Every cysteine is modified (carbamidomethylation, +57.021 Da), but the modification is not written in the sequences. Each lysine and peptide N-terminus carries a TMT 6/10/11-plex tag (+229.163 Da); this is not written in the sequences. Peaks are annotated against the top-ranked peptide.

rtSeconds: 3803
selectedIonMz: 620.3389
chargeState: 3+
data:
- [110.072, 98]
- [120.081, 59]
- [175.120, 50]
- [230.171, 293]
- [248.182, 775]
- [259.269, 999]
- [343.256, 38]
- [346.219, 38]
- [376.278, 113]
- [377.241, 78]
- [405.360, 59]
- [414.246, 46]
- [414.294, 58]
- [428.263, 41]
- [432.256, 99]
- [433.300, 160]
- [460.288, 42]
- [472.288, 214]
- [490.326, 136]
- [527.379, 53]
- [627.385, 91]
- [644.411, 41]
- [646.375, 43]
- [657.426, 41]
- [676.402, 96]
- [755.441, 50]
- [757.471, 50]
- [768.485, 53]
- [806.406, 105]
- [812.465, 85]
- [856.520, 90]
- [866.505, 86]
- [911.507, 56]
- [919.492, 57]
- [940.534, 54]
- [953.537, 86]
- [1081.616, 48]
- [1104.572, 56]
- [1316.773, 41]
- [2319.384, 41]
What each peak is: 175.120 -> y1 | 646.375 -> y5 | 806.406 -> y6 | 919.492 -> y7 | 1104.572 -> y9 | 377.241 -> b1 | 490.326 -> b2 | 627.385 -> b3 | 755.441 -> b4 | 812.465 -> b5 | 940.534 -> b6 | 110.072 -> imm. H | 120.081 -> imm. F | 230.171 -> tag ion
Possible peptides:
1) FIHQGQICMIINR 99%
Modifications: only the fixed ones | Precursor error: +2.2 ppm | Backbone bonds with an ion: 9 of 12 | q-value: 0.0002 | Observed mass: 1857.995 Da | Order not fixed by the main ion series: M9-N12

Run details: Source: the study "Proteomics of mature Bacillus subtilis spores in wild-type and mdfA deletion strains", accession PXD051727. Sample source (organism): Bacillus subtilis PY79. Sample conditions: strain: PY79; material: mature spores; extract: high pH reversed-phase peptide fraction; fraction: 8. Digestion protease: trypsin. Instrument: Orbitrap Fusion.